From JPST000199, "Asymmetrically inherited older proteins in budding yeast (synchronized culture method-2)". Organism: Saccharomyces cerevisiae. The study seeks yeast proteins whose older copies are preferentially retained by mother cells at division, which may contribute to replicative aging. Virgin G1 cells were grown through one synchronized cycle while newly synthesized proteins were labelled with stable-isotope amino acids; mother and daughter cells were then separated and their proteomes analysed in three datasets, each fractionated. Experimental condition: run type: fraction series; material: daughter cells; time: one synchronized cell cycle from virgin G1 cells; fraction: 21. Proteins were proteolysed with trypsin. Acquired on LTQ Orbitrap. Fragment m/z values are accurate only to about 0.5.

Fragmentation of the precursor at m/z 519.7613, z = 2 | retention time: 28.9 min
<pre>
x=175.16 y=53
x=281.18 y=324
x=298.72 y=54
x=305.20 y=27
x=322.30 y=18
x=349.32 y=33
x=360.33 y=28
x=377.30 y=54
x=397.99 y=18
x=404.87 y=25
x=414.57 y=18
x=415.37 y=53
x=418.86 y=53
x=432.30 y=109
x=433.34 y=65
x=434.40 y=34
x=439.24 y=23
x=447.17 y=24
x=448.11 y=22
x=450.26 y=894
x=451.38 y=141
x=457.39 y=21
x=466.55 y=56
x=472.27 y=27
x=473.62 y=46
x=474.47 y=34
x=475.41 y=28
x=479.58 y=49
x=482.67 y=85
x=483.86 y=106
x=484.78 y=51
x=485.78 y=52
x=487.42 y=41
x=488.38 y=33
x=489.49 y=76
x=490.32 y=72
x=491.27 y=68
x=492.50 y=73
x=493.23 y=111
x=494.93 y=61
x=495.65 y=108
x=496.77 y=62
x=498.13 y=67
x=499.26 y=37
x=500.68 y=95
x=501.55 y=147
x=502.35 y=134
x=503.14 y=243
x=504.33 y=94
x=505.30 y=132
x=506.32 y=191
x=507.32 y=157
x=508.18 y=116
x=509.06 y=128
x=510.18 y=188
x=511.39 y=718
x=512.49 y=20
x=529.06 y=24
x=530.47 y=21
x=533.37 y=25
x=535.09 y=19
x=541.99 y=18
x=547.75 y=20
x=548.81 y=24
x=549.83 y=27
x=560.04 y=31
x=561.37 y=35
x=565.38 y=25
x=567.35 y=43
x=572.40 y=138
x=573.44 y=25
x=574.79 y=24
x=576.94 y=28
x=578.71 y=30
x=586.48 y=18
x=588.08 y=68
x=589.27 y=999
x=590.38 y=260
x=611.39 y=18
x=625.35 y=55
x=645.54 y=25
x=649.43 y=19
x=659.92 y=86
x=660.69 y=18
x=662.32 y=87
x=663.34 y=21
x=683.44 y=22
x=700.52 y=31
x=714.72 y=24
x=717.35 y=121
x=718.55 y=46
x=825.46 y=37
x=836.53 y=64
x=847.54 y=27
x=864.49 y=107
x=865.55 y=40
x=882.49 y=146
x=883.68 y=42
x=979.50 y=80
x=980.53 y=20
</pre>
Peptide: RGYPDQFR
Reliability: 99%
Mods: none
Formula: C46H67N15O13
Explained intensity: 37%
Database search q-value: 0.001
Protein match: Glycogen [starch] synthase isoform 2 (GSY2, P27472)
Protein's organism: Saccharomyces cerevisiae
Observed mass: 1037.508 Da
Residues whose order the peaks leave open: none
Peak annotations: 175.16 is y1, 305.20 is y2-NH3, 322.30 is y2, 377.30 is b3, 432.30 is y3-H2O, 450.26 is y3, 451.38 is y3 isotope, 565.38 is y4, 589.27 is b5, 590.38 is b5 isotope, 662.32 is y5, 663.34 is y5 isotope, 717.35 is b6, 718.55 is b6 isotope, 825.46 is y6, 864.49 is b7, 865.55 is b7 isotope, 882.49 is y7, 883.68 is y7 isotope